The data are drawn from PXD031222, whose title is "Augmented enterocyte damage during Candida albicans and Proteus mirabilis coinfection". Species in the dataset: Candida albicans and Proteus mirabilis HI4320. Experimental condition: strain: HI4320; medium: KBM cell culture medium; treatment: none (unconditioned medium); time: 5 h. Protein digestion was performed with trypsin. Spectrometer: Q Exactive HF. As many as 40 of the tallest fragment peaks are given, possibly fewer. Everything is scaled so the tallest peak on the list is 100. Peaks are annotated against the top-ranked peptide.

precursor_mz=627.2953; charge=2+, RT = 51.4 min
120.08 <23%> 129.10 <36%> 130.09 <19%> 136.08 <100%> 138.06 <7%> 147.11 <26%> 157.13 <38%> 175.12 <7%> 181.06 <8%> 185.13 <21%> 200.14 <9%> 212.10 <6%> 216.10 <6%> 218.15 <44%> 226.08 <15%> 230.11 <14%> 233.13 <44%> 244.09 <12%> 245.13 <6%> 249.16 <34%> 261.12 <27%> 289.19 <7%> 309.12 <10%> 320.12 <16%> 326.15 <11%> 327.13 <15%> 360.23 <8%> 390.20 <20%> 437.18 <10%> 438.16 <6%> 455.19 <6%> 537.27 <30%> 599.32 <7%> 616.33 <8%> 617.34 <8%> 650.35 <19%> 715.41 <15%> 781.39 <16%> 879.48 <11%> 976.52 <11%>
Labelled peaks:
ion	m/z
immonium F	120.08
y1-H2O	129.10
y1-NH3	130.09
y1	147.11
y2-H2O	200.14
a2	216.10
y2	218.15
b2-H2O	226.08
b2	244.09
internal FGD	320.12
b3-H2O	327.13
y4	390.20
b4-H2O	455.19
y5	537.27
y6	650.35
y7	781.39
Assignment: ENTQMLFGDAK
Certainty: almost certain, 99%
Mods: none
Formula: C53H84N14O19S
Intensity explained: 43%
Bond coverage: 7 of 10